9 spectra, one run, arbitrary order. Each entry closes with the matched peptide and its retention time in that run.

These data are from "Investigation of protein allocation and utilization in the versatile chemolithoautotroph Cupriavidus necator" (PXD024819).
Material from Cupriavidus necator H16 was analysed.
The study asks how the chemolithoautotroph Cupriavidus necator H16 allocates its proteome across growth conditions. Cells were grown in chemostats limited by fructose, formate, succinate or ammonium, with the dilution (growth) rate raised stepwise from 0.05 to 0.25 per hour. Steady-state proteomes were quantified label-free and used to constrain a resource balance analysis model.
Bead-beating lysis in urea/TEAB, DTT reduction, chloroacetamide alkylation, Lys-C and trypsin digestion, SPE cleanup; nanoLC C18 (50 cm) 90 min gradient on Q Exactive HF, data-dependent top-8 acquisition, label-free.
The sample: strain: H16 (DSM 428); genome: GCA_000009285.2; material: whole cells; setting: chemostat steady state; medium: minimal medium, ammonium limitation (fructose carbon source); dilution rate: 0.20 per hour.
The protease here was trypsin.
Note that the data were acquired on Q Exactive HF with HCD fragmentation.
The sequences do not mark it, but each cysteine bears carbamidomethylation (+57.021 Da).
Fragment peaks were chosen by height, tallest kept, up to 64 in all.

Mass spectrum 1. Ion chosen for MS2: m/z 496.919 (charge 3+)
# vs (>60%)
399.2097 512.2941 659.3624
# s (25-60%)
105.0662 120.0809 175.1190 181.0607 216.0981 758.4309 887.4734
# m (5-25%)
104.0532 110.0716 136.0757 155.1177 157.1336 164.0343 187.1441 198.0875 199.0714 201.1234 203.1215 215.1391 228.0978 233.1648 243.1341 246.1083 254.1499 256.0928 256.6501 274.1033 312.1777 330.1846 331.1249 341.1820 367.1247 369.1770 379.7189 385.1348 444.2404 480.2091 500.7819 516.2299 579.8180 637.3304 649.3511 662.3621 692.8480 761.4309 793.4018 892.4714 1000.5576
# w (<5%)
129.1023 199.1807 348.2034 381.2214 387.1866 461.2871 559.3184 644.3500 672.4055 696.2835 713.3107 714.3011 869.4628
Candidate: SQN[+0.9840]GTLEVFISHR
Match confidence: very high, 99%
Fragment ions:
mz,ion
110.0716,imm(H)
120.0809,imm(F)
175.1190,y1+
187.1441,internal TL-CO
198.0875,b2-H2O+
199.0714,b2-NH3+
201.1234,internal IS
215.1391,internal TL
216.0981,b2+
243.1341,internal LE
256.0928,internal N[+0.9840]GT-H2O
256.6501,y4++
274.1033,internal N[+0.9840]GT
312.1777,y2+
330.1846,y5++
331.1249,b3+
379.7189,y6++
387.1866,internal N[+0.9840]GTL
399.2097,y3+
444.2404,y7++
500.7819,y8++
512.2941,y4+
579.8180,y10++
637.3304,y11++
659.3624,y5+
692.8480,y12-NH3++
713.3107,b7-H2O+
714.3011,b7-NH3+
758.4309,y6+
869.4628,y7-H2O+
887.4734,y7+
1000.5576,y8+
Elution time: 39.5 minutes

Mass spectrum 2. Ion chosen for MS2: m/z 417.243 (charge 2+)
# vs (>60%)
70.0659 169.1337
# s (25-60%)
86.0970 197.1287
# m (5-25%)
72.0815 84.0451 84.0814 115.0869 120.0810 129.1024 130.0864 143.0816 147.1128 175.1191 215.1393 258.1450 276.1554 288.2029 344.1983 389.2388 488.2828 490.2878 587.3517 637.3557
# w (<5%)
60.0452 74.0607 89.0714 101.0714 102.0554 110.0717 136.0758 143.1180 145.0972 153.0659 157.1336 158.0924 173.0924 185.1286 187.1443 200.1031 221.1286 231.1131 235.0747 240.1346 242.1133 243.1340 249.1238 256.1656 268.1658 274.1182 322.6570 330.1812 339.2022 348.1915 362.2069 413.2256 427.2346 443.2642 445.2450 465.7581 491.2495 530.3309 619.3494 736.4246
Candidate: PVFTLEK
Match confidence: very high, 99%
Fragment ions:
mz,ion
70.0659,imm(P)
72.0815,imm(V)
74.0607,imm(T)
84.0451,imm(E-H2O)
84.0814,imm(K-NH3)
86.0970,imm(L/I)
102.0554,imm(E)
120.0810,imm(F)
129.1024,y1-H2O+
130.0864,y1-NH3+
147.1128,y1+
169.1337,a2+
187.1443,internal TL-CO
197.1287,b2+
215.1393,internal TL
221.1286,internal FT-CO
231.1131,internal FT-H2O
243.1340,internal LE
249.1238,internal FT
258.1450,y2-H2O+
276.1554,y2+
330.1812,internal VFT-H2O
344.1983,b3+
348.1915,internal VFT
362.2069,internal FTL
389.2388,y3+
427.2346,b4-H2O+
445.2450,b4+
490.2878,y4+
491.2495,internal FTLE
619.3494,y5-H2O+
637.3557,y5+
736.4246,y6+
Elution time: 35.2 minutes

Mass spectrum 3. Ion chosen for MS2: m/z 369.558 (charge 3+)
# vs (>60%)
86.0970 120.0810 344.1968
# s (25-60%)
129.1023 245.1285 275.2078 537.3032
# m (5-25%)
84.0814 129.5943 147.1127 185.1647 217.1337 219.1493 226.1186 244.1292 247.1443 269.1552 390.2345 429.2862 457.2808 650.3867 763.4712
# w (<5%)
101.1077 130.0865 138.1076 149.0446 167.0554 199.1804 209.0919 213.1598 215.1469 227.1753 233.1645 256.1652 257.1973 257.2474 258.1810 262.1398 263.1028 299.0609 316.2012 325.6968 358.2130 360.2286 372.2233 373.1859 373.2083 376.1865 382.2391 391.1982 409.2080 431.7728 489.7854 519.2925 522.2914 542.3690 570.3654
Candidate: PFVLLFDKK
Match confidence: very high, 99%
Fragment ions:
mz,ion
84.0814,imm(K-NH3)
86.0970,imm(L/I)
101.1077,imm(K)
120.0810,imm(F)
129.1023,y1-H2O+
129.5943,y2-NH3++
130.0865,y1-NH3+
138.1076,y2++
147.1127,y1+
185.1647,internal VL-CO
199.1804,internal LL-CO
213.1598,internal VL
217.1337,a2+
219.1493,internal FV-CO
227.1753,internal LL
244.1292,internal DK
245.1285,b2+
247.1443,internal FV
257.1973,y2-H2O+
258.1810,y2-NH3+
263.1028,internal FD
269.1552,y4++
275.2078,y2+
316.2012,a3+
325.6968,y5++
344.1968,b3+
360.2286,internal FVL
372.2233,y3-H2O+
373.2083,y3-NH3+
376.1865,internal LFD
382.2391,y6++
390.2345,y3+
391.1982,internal FDK
429.2862,a4+
431.7728,y7++
457.2808,b4+
519.2925,y4-H2O+
537.3032,y4+
542.3690,a5+
570.3654,b5+
650.3867,y5+
763.4712,y6+
Elution time: 44.5 minutes

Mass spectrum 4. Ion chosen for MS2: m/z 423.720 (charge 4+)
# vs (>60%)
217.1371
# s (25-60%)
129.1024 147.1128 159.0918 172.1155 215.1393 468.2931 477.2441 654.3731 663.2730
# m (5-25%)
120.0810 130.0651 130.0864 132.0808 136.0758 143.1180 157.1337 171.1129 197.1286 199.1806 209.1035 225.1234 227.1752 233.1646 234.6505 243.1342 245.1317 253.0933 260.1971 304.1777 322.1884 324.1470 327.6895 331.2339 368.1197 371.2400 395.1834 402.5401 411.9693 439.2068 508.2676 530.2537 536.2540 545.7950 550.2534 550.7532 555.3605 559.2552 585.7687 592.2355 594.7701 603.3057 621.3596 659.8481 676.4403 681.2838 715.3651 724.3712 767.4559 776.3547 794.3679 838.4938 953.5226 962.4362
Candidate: MIELDHN[+0.9840]ALWHALK
Match confidence: very high, 99%
Fragment ions:
mz,ion
129.1024,y1-H2O+
130.0864,y1-NH3+
147.1128,y1+
159.0918,imm(W)
209.1035,internal HA
215.1393,internal IE-CO
217.1371,a2+
225.1234,internal IE-H2O
234.6505,y4++
243.1342,internal IE
245.1317,b2+
253.0933,internal DH
260.1971,y2+
322.1884,internal HAL
324.1470,internal WH
327.6895,y5++
331.2339,y3+
368.1197,internal DHN[+0.9840]
395.1834,internal WHA
402.5401,y10+++
468.2931,y4+
508.2676,internal ALWH
545.7950,y9++
603.3057,y10++
654.3731,y5+
659.8481,y11++
715.3651,y12-H2O++
724.3712,y12++
767.4559,y6+
838.4938,y7+
953.5226,y8+
Elution time: 45.2 minutes

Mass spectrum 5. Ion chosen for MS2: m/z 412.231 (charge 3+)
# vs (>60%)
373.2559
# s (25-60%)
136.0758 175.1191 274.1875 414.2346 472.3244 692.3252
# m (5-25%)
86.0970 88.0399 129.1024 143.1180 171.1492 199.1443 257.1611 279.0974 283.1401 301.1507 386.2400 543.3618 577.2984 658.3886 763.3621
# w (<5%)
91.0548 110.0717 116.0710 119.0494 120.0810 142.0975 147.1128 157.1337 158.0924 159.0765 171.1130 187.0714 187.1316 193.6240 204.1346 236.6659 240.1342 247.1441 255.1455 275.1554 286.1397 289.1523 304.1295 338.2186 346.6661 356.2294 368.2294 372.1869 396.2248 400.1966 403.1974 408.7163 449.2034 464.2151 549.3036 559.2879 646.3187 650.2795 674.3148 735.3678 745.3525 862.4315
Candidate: KGDIYN[+0.9840]AVVVR
Match confidence: very high, 99%
Fragment ions:
mz,ion
86.0970,imm(L/I)
88.0399,imm(D)
136.0758,imm(Y)
143.1180,internal AV-CO
158.0924,y1-NH3+
159.0765,internal N[+0.9840]A-CO
171.1130,internal AV
171.1492,internal VV-CO
175.1191,y1+
187.0714,internal N[+0.9840]A
187.1316,y3++
199.1443,internal VV
236.6659,y4++
257.1611,y2-NH3+
274.1875,y2+
279.0974,internal YN[+0.9840]
283.1401,b3-H2O+
286.1397,internal GDI
289.1523,b5++
301.1507,b3+
346.6661,b6++
356.2294,y3-NH3+
373.2559,y3+
386.2400,a4+
396.2248,b4-H2O+
414.2346,b4+
449.2034,internal GDIY
472.3244,y4+
543.3618,y5+
549.3036,a5+
559.2879,b5-H2O+
577.2984,b5+
658.3886,y6+
674.3148,b6-H2O+
692.3252,b6+
735.3678,a7+
745.3525,b7-H2O+
763.3621,b7+
862.4315,b8+
Elution time: 32.6 minutes

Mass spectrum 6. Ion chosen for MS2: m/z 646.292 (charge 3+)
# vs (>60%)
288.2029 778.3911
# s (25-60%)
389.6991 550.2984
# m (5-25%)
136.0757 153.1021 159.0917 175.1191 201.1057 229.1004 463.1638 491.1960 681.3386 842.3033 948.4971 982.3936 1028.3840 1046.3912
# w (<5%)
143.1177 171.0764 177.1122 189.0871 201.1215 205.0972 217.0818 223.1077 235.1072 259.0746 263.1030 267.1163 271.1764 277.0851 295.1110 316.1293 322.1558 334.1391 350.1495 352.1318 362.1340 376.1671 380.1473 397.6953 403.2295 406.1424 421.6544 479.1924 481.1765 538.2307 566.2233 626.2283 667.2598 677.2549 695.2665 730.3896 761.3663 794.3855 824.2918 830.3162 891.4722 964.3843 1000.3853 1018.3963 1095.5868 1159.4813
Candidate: N[+0.9840]TYWEM[+15.9949]FGLPMFDLR
Match confidence: very high, 99%
Fragment ions:
mz,ion
136.0757,imm(Y)
159.0917,imm(W)
175.1191,y1+
189.0871,a2+
201.1057,internal PM-CO
205.0972,internal FG
217.0818,b2+
229.1004,internal PM
235.1072,internal FD-CO
259.0746,internal EM[+15.9949]-H2O
263.1030,internal FD
267.1163,internal M[+15.9949]F-CO
271.1764,y2-NH3+
277.0851,internal EM[+15.9949]
288.2029,y2+
295.1110,internal M[+15.9949]F
316.1293,internal WE
322.1558,internal YW-CO
350.1495,internal YW
352.1318,internal M[+15.9949]FG
362.1340,b3-H2O+
376.1671,internal PMF
380.1473,b3+
389.6991,y6++
403.2295,y3+
463.1638,internal WEM[+15.9949]
479.1924,internal YWE
481.1765,internal EM[+15.9949]FG
491.1960,internal PMFD
538.2307,a4+
550.2984,y4+
566.2233,b4+
626.2283,internal YWEM[+15.9949]
677.2549,b5-H2O+
681.3386,y5+
695.2665,b5+
761.3663,y6-NH3+
778.3911,y6+
824.2918,b6-H2O+
842.3033,b6+
891.4722,y7+
948.4971,y8+
982.3936,b8-CH4SO+
1018.3963,a8+
1028.3840,b8-H2O+
1046.3912,b8+
1159.4813,b9+
Elution time: 80.1 minutes

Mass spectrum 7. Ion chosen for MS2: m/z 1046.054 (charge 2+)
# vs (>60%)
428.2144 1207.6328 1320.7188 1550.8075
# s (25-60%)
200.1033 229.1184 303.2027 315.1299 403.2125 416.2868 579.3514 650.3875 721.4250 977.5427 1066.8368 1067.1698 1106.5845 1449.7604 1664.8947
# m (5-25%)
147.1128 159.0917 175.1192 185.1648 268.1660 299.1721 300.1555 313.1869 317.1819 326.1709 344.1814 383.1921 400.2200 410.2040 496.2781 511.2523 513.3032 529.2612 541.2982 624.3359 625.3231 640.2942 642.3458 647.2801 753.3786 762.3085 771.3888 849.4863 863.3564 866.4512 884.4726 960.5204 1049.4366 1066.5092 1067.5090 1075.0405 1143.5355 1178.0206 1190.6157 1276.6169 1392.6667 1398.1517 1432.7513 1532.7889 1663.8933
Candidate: LN[+0.9840]AQLTELTEQQAAYIGVK
Match confidence: very high, 98%
Fragment ions:
mz,ion
147.1128,y1+
200.1033,internal AQ
229.1184,b2+
300.1555,b3+
303.2027,y3+
313.1869,internal AQL
315.1299,internal N[+0.9840]AQ
326.1709,internal LTE-H2O
344.1814,internal LTE
400.2200,a4+
410.2040,b4-H2O+
416.2868,y4+
428.2144,b4+
513.3032,a5+
541.2982,b5+
579.3514,y5+
624.3359,b6-H2O+
625.3231,b6-NH3+
642.3458,b6+
650.3875,y6+
721.4250,y7+
753.3786,b7-H2O+
771.3888,b7+
849.4863,y8+
884.4726,b8+
960.5204,y9-NH3+
977.5427,y9+
1106.5845,y10+
1190.6157,y11-NH3+
1207.6328,y11+
1320.7188,y12+
1449.7604,y13+
1532.7889,y14-H2O+
1550.8075,y14+
1663.8933,y15+
1664.8947,y15+ M+1
Elution time: 52.6 minutes

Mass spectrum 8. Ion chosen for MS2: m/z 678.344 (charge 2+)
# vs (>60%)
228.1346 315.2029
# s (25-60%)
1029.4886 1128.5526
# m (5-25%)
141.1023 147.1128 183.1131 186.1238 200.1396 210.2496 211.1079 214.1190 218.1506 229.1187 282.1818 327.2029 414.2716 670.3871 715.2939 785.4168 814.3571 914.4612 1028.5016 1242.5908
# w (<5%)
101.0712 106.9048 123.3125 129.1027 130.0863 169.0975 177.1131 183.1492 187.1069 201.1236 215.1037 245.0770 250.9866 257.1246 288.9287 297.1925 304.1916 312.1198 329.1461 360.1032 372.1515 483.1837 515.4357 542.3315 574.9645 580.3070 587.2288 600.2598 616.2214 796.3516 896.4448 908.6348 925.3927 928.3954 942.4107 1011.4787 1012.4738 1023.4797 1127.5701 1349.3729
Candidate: INVDEN[+0.9840]QQVPAK
Match confidence: very high, 99%
Fragment ions:
mz,ion
101.0712,imm(Q)
129.1027,y1-H2O+
130.0863,y1-NH3+
141.1023,internal PA-CO
147.1128,y1+
169.0975,internal PA
186.1238,internal NV-CO
187.1069,internal VD-CO
200.1396,a2+
201.1236,y2-NH3+
211.1079,b2-NH3+
214.1190,internal NV
215.1037,internal VD
218.1506,y2+
228.1346,b2+
245.0770,internal DE
257.1246,internal QQ
297.1925,y3-H2O+
315.2029,y3+
327.2029,b3+
329.1461,internal NVD
360.1032,internal DEN[+0.9840]
372.1515,internal N[+0.9840]QQ
414.2716,y4+
542.3315,y5+
670.3871,y6+
785.4168,y7+
796.3516,b7-H2O+
814.3571,b7+
896.4448,y8-H2O+
914.4612,y8+
925.3927,b8-NH3+
942.4107,b8+
1011.4787,y9-H2O+
1012.4738,y9-H2O+ M+1
1023.4797,b9-H2O+
1029.4886,y9+
1128.5526,y10+
1242.5908,y11+
Elution time: 24.8 minutes

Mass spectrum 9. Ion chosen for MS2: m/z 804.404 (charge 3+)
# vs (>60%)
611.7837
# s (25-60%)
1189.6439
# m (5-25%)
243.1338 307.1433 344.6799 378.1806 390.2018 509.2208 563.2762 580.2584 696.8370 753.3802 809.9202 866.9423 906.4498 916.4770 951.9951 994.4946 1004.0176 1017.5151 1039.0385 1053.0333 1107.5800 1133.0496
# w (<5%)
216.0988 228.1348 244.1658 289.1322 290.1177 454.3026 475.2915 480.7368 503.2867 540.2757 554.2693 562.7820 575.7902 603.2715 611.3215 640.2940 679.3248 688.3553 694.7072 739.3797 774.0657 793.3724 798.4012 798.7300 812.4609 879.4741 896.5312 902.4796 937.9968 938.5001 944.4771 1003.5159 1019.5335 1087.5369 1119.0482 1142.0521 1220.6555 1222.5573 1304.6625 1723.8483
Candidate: RRYPDASGGFN[+0.9840]GLILNVAMACK
Match confidence: very high, 99%
Fragment ions:
mz,ion
216.0988,internal ASG
228.1348,internal LN
289.1322,y2-H2O+
290.1177,y2-NH3+
307.1433,y2+
344.6799,b5++
378.1806,y3+
454.3026,internal LILN
480.7368,b9++
509.2208,y4+
554.2693,b10++
580.2584,y5+
603.2715,b11-NH3++
611.7837,b11++
640.2940,b12++
679.3248,y6+
688.3553,b5+
696.8370,b13++
753.3802,b14++
793.3724,y7+
798.4012,p-H2O+++
798.7300,p-NH3+++
809.9202,b15++
866.9423,b16++
906.4498,y8+
916.4770,b17++
951.9951,b18++
1017.5151,b19++
1019.5335,y9+
1053.0333,b20++
1119.0482,y21-H2O++
1133.0496,b21++
1189.6439,y11+
1222.5573,b11+
1304.6625,y12+
1723.8483,y17+
Elution time: 47.1 minutes